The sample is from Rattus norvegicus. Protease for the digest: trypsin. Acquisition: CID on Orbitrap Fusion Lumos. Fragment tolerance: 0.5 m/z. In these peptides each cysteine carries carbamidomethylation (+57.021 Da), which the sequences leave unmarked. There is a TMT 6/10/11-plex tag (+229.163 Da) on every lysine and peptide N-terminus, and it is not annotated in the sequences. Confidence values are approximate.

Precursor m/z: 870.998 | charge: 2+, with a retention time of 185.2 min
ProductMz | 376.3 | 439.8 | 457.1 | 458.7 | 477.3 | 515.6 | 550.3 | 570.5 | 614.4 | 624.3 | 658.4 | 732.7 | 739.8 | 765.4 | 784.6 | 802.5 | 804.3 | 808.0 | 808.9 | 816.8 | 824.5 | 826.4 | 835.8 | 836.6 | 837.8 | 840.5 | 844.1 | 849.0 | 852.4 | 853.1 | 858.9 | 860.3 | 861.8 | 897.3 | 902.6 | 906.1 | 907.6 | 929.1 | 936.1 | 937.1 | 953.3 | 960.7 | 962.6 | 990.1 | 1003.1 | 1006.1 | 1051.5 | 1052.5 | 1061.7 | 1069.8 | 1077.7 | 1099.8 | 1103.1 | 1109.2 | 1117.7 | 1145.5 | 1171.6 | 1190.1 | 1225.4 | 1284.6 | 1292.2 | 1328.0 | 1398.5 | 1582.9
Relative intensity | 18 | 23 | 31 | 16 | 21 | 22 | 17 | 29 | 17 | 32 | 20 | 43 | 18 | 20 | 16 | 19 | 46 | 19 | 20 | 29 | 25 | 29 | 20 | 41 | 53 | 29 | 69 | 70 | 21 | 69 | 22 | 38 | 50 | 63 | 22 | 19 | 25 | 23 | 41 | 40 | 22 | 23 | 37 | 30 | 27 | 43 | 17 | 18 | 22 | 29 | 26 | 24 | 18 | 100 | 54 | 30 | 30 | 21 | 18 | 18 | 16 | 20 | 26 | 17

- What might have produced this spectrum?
  1. LNIYTPADFTK | secure

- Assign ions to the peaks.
  376.3 [y1 +K], 477.3 [y2 +T], 624.3 [y3 +F], 907.6 [y6 +PAD], 1171.6 [y8 +YT], 1284.6 [y9 +I], 1398.5 [y10 +N], 457.1 [b2 +LN], 570.5 [b3 +I], 1117.7 [b8], 861.8 [prec-H2O 2+]

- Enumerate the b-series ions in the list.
  b2, b3 and b8.